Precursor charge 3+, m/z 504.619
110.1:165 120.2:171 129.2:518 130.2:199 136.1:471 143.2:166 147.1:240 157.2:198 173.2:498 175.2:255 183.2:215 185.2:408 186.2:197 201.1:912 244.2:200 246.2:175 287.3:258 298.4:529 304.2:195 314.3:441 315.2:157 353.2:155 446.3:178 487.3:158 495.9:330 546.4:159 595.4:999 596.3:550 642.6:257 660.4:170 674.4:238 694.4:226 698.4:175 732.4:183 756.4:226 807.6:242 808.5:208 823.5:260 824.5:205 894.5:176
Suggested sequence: GVSIDPEIRVEAVK
Posterior probability: 0.85
Also possible: nothing close
Modified residues: none | Monoisotopic mass: 1510.8355 Da | Explained intensity: 16% | Bond coverage: 6 of 13 | Stretches of unproven order: G1-V2, I4-E7, I8-V10, E11-A12
Identified fragments:
110.1 165 ?
120.2 171 ?
129.2 518 a(2) or y(1)-H2O
130.2 199 ?
136.1 471 ?
143.2 166 ?
147.1 240 y(1)
157.2 198 b(2)
173.2 498 ?
175.2 255 ?
183.2 215 ?
185.2 408 ?
186.2 197 ?
201.1 912 ?
244.2 200 b(3)
246.2 175 y(2)
287.3 258 ?
298.4 529 ?
304.2 195 ?
314.3 441 ?
315.2 157 ?
353.2 155 ?
446.3 178 y(4)
487.3 158 ?
495.9 330 ?
546.4 159 ?
595.4 999 ?
596.3 550 ?
642.6 257 ?
660.4 170 ?
674.4 238 b(13)-H2O^2
694.4 226 ?
698.4 175 b(7)
732.4 183 ?
756.4 226 ?
807.6 242 ?
808.5 208 ?
823.5 260 ?
824.5 205 ?
894.5 176 ?

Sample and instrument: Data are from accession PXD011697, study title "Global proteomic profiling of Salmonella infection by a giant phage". Sample conditions: organism: Salmonella enterica serovar Typhimurium; material: cells; medium: M9CA medium with glucose. Cleaved with trypsin. Mass spectrometer used: Orbitrap Fusion Lumos. Fragment masses are of low resolution, good to about 0.5 m/z.